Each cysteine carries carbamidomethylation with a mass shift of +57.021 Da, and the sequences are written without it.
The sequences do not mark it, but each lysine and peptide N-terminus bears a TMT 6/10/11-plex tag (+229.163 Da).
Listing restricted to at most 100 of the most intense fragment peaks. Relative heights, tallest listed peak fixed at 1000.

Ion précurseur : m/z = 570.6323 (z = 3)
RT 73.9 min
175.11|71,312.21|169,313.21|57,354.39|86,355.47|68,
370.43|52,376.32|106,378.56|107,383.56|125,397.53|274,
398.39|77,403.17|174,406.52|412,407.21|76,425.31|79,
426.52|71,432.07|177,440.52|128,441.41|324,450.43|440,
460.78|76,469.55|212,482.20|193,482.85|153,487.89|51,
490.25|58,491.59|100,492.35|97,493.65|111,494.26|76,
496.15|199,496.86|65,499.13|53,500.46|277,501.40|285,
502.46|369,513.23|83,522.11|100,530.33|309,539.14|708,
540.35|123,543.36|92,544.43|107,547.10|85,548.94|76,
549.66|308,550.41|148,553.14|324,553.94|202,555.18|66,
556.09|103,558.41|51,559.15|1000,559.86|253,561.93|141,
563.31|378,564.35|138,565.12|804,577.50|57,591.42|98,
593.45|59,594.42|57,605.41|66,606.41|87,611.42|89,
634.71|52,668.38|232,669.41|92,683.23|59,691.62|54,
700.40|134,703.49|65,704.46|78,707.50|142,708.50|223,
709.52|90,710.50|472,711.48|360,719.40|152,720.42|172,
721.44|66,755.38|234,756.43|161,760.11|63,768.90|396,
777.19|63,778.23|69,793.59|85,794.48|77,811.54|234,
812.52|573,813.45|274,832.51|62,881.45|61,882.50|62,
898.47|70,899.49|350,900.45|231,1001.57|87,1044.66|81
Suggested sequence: VSFFTSGSENLHR
Estimated probability: 99%
Mods: only the fixed ones | Calculated mass: 1708.8736 Da | Matched intensity: 28% | Protein's organism: Homo sapiens | Precursor neutral mass: 1708.875 Da | Order taken from the database: V1-F3, E9-N10
Peak annotations:
| m/z | ion |
|---|---|
| 175.11 | y1 |
| 312.21 | y2 |
| 378.56 | y6^2 |
| 383.56 | y10^3 |
| 406.52 | y7^2 or b5^2 |
| 425.31 | y3 |
| 450.43 | y8^2 |
| 522.11 | b8^2 |
| 563.31 | b3 |
| 564.35 | b3 M+1 |
| 668.38 | y5 |
| 669.41 | y5 M+1 |
| 710.50 | b4 |
| 755.38 | y6 |
| 811.54 | b5 |
| 812.52 | y7 |
| 813.45 | y7 M+1 |
| 881.45 | y8-H2O |
| 882.50 | y8-NH3 |
| 898.47 | b6 |
| 899.49 | y8 |
| 900.45 | y8 M+1 |

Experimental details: The origin of the sample is Homo sapiens. The peptides result from digestion with trypsin. The peptide ions were fragmented by CID; the mass spectrometer was Orbitrap Fusion Lumos. Fragment masses are of low resolution, good to about 0.5 m/z.